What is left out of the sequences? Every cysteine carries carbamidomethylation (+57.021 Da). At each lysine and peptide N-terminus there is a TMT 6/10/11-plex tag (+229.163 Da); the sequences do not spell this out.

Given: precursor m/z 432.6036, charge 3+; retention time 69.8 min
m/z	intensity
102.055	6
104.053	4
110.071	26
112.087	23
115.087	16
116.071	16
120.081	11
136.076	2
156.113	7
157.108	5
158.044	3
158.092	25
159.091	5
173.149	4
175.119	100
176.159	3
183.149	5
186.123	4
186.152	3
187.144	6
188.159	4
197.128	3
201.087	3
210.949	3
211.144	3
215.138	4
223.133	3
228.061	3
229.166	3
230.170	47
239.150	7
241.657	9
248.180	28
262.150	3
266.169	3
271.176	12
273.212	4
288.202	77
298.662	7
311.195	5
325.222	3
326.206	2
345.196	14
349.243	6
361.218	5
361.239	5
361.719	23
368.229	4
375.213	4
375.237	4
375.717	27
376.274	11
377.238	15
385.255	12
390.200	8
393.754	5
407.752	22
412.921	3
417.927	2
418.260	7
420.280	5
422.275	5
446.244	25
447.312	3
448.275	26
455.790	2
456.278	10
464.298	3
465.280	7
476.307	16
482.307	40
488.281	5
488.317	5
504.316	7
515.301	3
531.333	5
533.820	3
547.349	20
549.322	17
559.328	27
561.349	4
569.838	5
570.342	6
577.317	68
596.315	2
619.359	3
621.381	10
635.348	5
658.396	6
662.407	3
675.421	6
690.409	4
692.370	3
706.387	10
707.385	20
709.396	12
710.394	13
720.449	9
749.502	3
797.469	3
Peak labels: 112.09 imm. R-NH3; 157.11 y(1)-H2O; 158.09 y(1)-NH3; 175.12 y(1); 230.17 whole tag; 241.66 y(4)++; 271.18 y(2)-NH3; 288.20 y(2); 311.20 y(5)-NH3++; 345.20 b(1); 368.23 y(3)-NH3; 385.26 y(3); 407.75 b(5)++; 446.24 b(2); 456.28 b(6)++; 464.30 y(4)-H2O; 465.28 y(4)-NH3; 476.31 y(8)++; 482.31 y(4); 531.33 a(3); 559.33 b(3); 561.35 b(8)++; 621.38 y(5)-NH3; 658.40 b(4); 720.45 y(6)-NH3; 797.47 b(5)-NH3
Interpretation: DTLVRPPIR, 99%
Mods: only the fixed ones
Elemental formula: C55[13C]4H103N16[15N]O15
Precursor mass error: -2.6 ppm
Explained intensity: 47%
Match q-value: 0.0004
Source protein: Cytoskeleton-associated protein 2 (Ckap2, Q3V1H1)
Species: Mus musculus
Measured neutral mass: 1294.789 Da

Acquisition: Sample species: Mus musculus. Conditions of this sample: material: primary lung fibroblasts; tmt channels: control, hypoosmotic, hyperosmotic, low temperature, high temperature (duplicates) mixed in one run. The protease here was trypsin. Fragmentation by HCD; spectra measured on Q Exactive.